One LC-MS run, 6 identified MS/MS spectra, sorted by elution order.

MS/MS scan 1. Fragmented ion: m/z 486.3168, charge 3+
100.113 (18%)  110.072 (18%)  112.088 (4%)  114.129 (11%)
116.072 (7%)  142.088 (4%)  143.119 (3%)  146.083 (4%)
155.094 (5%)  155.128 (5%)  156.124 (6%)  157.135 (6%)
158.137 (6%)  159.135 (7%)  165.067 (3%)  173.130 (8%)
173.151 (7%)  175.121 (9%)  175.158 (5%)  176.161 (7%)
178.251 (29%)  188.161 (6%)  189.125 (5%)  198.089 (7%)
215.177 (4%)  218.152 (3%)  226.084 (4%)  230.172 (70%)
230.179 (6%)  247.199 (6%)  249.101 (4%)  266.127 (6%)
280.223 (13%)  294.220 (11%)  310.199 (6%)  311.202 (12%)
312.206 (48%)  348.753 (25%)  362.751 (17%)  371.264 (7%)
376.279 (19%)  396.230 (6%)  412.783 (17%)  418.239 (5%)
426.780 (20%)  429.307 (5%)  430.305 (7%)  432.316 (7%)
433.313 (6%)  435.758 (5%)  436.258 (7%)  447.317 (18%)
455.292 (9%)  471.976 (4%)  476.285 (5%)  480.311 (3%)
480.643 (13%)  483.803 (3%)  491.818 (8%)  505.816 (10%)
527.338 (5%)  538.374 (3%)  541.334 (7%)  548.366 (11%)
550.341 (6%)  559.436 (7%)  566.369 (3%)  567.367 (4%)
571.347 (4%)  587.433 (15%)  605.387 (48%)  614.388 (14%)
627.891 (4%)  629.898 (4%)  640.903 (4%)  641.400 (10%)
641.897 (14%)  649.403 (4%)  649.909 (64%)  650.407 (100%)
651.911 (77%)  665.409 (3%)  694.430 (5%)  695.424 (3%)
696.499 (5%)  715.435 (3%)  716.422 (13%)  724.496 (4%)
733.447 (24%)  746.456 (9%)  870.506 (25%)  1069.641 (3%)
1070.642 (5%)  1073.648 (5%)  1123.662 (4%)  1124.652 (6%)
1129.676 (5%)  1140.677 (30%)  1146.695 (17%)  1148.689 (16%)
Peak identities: imm(H) (110.072) | whole tag (230.172) | b1^2+ (294.220) | b2^2+ (362.751) | y1 (376.279) | b3^2+ (426.780) | y2-18 (429.307) | y6^2+ (435.758) | y2 (447.317) | b4^2+ (455.292) | p-18^3+ (480.311) | p-17^3+ (480.643) | b5^2+ (505.816) | b6^2+ (541.334) | y3 (548.366) | a1 (559.436) | b1 (587.433) | y4 (605.387) | a2 (696.499) | y5-18 (715.435) | y5-17 (716.422) | b2 (724.496) | y5 (733.447) | y6 (870.506)
Proposed sequence: [+229.1629]-K[+229.1629]HQGTAK[+229.1629], very high, 99%
Modifications: a TMT 6/10/11-plex tag on the N-terminus, a TMT 6/10/11-plex tag on K1 and a TMT 6/10/11-plex tag on K7 | Order not fixed by the main ion series: none

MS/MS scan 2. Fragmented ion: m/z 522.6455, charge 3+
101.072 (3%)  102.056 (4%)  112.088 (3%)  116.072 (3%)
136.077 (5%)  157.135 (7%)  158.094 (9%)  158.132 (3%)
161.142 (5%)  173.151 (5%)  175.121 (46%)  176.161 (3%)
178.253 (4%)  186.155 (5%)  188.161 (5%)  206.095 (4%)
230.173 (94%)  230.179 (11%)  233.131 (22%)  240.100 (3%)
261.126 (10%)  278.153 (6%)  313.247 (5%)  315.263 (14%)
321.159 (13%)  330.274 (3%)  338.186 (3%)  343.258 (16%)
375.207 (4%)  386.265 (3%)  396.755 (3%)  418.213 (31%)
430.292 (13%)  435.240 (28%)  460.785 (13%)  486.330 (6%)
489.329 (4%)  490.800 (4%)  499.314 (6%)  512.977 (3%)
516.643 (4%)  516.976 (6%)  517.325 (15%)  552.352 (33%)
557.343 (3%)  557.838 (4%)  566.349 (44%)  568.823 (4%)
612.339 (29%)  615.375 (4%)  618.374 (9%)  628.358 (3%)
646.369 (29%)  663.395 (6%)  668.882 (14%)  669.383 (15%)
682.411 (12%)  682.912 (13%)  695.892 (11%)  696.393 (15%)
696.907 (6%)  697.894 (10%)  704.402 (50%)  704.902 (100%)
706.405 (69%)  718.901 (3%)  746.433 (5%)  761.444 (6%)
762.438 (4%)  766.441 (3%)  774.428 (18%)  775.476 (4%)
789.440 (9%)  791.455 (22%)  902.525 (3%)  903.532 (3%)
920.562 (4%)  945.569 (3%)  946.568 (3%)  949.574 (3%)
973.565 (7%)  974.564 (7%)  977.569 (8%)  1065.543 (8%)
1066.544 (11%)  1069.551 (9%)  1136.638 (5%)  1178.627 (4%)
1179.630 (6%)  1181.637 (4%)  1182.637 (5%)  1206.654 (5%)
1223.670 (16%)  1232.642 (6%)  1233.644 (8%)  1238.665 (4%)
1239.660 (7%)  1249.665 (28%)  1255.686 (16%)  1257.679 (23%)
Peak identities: imm(Q) (101.072) | imm(E) (102.056) | imm(R-17) (112.088) | imm(Y) (136.077) | y1-17 (158.094) | y1 (175.121) | whole tag (230.173) | a1 (315.263) | y2-17 (321.159) | y2 (338.186) | b1 (343.258) | y4^2+ (396.755) | y3-17 (418.213) | b2 (430.292) | y3 (435.240) | y5^2+ (460.785) | a3 (489.329) | b3-18 (499.314) | p-18^3+ (516.643) | p-18^3+ isotope (516.976) | b3 (517.325) | b6-18^2+ (557.343) | b6-17^2+ (557.838) | b6^2+ (566.349) | y7^2+ (568.823) | y8^2+ (612.339) | int. EQK[+229.1629] (615.375) | a4 (618.374) | b4-18 (628.358) | b4 (646.369) | a5 (746.433) | b5 (774.428) | y4-17 (775.476) | y5-17 (903.532) | y5 (920.562) | y7 (1136.638) | y8-17 (1206.654) | y8 (1223.670)
Proposed sequence: [+229.1629]-ISSEQK[+229.1629]PYR, very high, 99%
Modifications: a TMT 6/10/11-plex tag on the N-terminus and a TMT 6/10/11-plex tag on K6 | Order not fixed by the main ion series: none

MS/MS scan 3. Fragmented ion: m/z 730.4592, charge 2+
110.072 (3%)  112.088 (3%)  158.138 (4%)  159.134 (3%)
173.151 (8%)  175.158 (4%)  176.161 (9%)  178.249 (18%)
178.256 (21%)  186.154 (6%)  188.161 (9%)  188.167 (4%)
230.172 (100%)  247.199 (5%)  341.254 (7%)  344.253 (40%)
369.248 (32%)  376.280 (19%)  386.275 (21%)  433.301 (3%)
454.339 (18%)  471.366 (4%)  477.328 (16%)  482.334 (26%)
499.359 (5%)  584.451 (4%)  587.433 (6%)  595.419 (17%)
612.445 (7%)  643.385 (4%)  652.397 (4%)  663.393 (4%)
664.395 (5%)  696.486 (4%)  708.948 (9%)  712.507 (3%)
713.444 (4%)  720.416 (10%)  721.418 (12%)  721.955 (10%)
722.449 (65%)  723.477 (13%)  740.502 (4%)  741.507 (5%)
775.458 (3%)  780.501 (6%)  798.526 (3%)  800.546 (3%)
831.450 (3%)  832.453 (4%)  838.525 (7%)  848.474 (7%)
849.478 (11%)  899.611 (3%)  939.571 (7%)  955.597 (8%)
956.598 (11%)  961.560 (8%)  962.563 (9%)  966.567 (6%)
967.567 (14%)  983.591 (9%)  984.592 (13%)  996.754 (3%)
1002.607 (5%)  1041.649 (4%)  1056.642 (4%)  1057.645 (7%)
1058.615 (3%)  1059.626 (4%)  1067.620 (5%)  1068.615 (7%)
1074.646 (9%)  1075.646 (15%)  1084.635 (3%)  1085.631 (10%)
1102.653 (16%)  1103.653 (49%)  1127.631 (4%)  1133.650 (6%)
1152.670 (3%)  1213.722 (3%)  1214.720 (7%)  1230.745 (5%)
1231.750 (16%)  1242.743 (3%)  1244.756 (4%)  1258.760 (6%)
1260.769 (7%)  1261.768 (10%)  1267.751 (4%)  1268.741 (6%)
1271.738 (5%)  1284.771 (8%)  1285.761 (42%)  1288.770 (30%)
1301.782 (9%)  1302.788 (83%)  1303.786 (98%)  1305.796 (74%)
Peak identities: imm(R-17) (112.088) | whole tag (230.172) | y1 (376.280) | b1 (386.275) | a2 (471.366) | y2 (477.328) | b2-17 (482.334) | b2 (499.359) | a3 (584.451) | b3-17 (595.419) | b3 (612.445) | y4 (663.393) | a4 (712.507) | y5 (720.416) | b4-17 (723.477) | b4 (740.502) | b5-17 (780.501) | y6-17 (831.450) | y6 (848.474) | a7 (955.597) | y7 (961.560) | y7 isotope (962.563) | b7-17 (966.567) | b7 (983.591) | y8-18 (1056.642) | b8-17 (1067.620) | y8 (1074.646) | b8 (1084.635)
Proposed sequence: [+229.1629]-RLLQGGETK[+229.1629], very high, 99%
Modifications: a TMT 6/10/11-plex tag on the N-terminus and a TMT 6/10/11-plex tag on K9 | Order not fixed by the main ion series: G6-E7

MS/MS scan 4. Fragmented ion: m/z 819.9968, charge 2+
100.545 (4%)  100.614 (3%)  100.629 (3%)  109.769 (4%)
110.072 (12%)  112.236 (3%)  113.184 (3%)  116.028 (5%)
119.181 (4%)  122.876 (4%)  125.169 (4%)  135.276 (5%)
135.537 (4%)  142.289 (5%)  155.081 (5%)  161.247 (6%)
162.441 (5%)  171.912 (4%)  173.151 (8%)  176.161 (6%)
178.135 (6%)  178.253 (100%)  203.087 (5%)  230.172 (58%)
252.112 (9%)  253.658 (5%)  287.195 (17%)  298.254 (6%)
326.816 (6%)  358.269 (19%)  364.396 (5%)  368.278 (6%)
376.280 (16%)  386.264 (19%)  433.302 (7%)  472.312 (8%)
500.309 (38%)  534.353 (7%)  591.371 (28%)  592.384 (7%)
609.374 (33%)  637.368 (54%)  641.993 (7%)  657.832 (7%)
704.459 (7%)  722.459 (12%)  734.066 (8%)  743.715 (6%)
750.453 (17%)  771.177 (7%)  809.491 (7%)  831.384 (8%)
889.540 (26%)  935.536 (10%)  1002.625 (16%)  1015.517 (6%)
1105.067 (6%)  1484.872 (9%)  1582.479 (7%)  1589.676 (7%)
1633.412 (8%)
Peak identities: imm(H) (110.072) | whole tag (230.172) | int. NH (252.112) | b1 (287.195) | a2 (358.269) | y1 (376.280) | b2 (386.264) | y2 (433.302) | a3 (472.312) | b3 (500.309) | y3 (534.353) | y4 (591.371) | a4 (609.374) | b4 (637.368) | y5 (704.459) | a5 (722.459) | b5 (750.453) | y8 (889.540) | b8 (935.536) | y9 (1002.625)
Proposed sequence: [+229.1629]-GVNHLAGGLGTGK[+229.1629], very high, 99%
Modifications: a TMT 6/10/11-plex tag on the N-terminus and a TMT 6/10/11-plex tag on K13 | Order not fixed by the main ion series: A6-G8

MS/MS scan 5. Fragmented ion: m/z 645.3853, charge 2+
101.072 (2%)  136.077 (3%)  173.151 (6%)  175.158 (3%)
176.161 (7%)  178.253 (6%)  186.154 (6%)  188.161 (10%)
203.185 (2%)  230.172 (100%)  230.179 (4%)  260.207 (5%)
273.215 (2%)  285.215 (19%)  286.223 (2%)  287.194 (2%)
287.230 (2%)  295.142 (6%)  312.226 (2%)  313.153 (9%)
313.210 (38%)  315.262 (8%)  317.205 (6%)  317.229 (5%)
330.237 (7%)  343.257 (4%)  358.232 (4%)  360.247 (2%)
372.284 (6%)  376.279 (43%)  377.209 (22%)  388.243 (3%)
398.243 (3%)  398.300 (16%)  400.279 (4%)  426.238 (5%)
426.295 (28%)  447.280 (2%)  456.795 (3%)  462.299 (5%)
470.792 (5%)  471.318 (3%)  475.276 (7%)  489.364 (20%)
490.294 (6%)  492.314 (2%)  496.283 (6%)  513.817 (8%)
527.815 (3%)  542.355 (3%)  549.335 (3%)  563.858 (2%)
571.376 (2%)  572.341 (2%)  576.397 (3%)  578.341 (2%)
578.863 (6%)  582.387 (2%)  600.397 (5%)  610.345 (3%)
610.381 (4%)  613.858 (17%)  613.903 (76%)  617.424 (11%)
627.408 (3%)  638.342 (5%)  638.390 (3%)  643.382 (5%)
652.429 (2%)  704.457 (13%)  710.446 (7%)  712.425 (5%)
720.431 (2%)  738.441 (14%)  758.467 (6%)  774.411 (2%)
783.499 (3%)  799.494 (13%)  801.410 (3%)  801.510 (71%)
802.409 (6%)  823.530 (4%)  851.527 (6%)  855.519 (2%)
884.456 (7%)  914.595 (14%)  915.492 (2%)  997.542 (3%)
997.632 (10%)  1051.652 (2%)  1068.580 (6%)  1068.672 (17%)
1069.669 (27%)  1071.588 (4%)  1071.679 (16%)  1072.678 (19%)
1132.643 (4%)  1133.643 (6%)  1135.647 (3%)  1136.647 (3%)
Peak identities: imm(Y) (136.077) | whole tag (230.172) | b1 (317.205) | a2 (360.247) | y1 (376.279) | b2 (388.243) | a3 (447.280) | b3 (475.276) | y2 (489.364) | a4 (610.345) | b4 (638.342) | y3 (652.429) | b5 (801.410)
Proposed sequence: [+229.1629]-SASYYLK[+229.1629], high, 90%
Modifications: a TMT 6/10/11-plex tag on the N-terminus and a TMT 6/10/11-plex tag on K7 | Order not fixed by the main ion series: none

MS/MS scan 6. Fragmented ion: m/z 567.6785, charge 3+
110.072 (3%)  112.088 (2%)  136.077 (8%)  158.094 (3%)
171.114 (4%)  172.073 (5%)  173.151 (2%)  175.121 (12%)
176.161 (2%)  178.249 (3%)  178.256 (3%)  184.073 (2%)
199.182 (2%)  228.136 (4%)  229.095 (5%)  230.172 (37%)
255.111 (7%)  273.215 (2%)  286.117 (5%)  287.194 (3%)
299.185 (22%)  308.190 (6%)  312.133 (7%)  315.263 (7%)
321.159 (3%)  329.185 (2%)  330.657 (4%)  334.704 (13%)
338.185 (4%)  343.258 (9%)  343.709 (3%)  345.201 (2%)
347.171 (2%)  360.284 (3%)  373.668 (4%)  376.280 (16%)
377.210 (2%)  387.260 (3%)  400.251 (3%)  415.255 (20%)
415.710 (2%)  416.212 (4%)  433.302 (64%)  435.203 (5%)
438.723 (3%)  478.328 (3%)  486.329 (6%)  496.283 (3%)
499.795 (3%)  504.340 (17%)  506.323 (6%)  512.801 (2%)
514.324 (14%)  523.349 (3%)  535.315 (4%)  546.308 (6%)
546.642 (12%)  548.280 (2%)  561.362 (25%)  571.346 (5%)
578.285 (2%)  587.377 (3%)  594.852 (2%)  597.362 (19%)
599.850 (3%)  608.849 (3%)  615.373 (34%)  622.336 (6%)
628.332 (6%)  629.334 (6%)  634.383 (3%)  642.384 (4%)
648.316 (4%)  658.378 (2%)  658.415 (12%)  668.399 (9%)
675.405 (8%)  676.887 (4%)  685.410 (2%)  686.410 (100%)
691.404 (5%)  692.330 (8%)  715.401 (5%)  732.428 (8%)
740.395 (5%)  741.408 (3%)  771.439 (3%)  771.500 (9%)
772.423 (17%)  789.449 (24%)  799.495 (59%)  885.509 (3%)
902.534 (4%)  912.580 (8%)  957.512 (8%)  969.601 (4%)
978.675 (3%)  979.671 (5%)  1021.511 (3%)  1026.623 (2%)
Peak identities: int. LG (171.114) | int. GN (172.073) | int. QV (228.136) | int. GGN (229.095) | whole tag (230.172) | int. GGNG (286.117) | b1 (287.194) | int. QVT (329.185) | y1 (376.280) | a2 (387.260) | b2 (415.255) | y2 (433.302) | a3 (486.329) | y9-17^2+ (499.795) | y3 (504.340) | b3 (514.324) | y10-17^2+ (535.315) | y4 (561.362) | a4 (587.377) | b4-18 (597.362) | b4 (615.373) | y5-17 (658.378) | a5 (658.415) | b5-18 (668.399) | y5 (675.405) | b5 (686.410) | y6-17 (715.401) | y6 (732.428) | a6 (771.500) | y7-17 (772.423) | y7 (789.449) | b6 (799.495) | y8-17 (885.509) | y8 (902.534) | b7 (912.580) | b8 (969.601) | b9 (1026.623)
Proposed sequence: [+229.1629]-GQVTALLGGNGAGK[+229.1629], very high, 99%
Modifications: a TMT 6/10/11-plex tag on the N-terminus and a TMT 6/10/11-plex tag on K14 | Order not fixed by the main ion series: none

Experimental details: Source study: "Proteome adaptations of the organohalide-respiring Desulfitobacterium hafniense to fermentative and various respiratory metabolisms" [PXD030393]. The sample derives from Desulfitobacterium hafniense DCB-2. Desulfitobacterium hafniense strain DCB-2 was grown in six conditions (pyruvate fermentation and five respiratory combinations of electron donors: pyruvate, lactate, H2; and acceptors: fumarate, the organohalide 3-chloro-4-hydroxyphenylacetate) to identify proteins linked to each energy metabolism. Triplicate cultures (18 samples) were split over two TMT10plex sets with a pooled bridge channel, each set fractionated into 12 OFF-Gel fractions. The sample: strain: DCB-2; material: cells; extract: OFF-Gel peptide fraction; fraction: 12. Cleaved with trypsin. Instrument and fragmentation method: Orbitrap Fusion Lumos, HCD.